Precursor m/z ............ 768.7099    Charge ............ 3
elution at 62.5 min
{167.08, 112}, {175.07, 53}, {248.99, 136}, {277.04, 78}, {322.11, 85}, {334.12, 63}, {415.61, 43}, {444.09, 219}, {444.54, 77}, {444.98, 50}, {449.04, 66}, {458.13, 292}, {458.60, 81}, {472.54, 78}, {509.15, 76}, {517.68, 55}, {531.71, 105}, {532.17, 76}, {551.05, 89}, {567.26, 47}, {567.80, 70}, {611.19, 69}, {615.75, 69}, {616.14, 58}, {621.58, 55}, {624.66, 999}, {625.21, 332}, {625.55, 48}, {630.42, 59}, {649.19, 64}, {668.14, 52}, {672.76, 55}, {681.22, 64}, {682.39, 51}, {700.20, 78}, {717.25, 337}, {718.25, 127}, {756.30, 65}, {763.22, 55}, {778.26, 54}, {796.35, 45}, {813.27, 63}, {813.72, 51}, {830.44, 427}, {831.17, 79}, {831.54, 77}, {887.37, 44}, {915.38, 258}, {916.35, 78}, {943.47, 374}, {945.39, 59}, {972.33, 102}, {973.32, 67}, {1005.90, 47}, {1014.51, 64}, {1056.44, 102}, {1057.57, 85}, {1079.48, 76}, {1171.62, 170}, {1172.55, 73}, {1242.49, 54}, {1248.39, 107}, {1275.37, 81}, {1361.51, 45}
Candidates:
1. FETDREHFADLLLSNH[Carbamidomethyl]FR	moderate, 70%
Measured neutral mass: 2303.108 Da
Peak identities: y1 at 175.07, a2 at 248.99, b2 at 277.04, y2 at 322.11, b7(2+) or y11-H2O(3+) at 458.13, b8(2+) at 531.71, b9(2+) at 567.26, b10-H2O(2+) at 615.75, b10(2+) at 624.66, b5 at 649.19, b11(2+) at 681.22, y5 at 717.25, y5+i at 718.25, b6 at 778.26, y6 at 830.44, a7 at 887.37, b7 at 915.38, b7+i at 916.35, y7 at 943.47, y16(2+) at 1014.51, y8 at 1056.44, y8+i at 1057.57, y9 at 1171.62, y9+i at 1172.55, y10 at 1242.49, b10 at 1248.39, b11 at 1361.51

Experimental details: Digestion protease: trypsin. Tandem mass spectra were obtained by HCD. Fragment tolerance: 0.5 m/z.